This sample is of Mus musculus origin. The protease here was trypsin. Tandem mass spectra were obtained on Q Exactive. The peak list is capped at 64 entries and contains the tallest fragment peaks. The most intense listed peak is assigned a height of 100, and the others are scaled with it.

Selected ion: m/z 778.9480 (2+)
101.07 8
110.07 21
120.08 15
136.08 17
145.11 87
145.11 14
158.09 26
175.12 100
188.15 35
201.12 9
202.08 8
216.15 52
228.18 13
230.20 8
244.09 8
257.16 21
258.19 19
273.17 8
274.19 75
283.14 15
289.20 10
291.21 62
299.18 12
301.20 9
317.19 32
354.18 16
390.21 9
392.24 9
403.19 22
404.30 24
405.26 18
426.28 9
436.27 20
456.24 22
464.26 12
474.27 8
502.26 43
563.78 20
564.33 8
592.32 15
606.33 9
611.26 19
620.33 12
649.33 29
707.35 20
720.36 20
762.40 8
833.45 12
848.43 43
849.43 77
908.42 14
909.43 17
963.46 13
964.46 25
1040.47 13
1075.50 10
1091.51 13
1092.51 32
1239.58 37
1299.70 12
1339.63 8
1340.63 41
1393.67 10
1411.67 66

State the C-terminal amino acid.
K, that is, lysine.

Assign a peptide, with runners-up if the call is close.
  [iTRAQ4plex]-LPANALLGEENK[iTRAQ4plex] (99%)

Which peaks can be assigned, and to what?
291.21	y(1)
405.26	y(2)
720.36	y(5)
833.45	y(6)
1299.70	y(11)
258.19	b(1)
426.28	b(3)
274.19	y(1)-NH3
230.20	a(1)
145.11	tag ion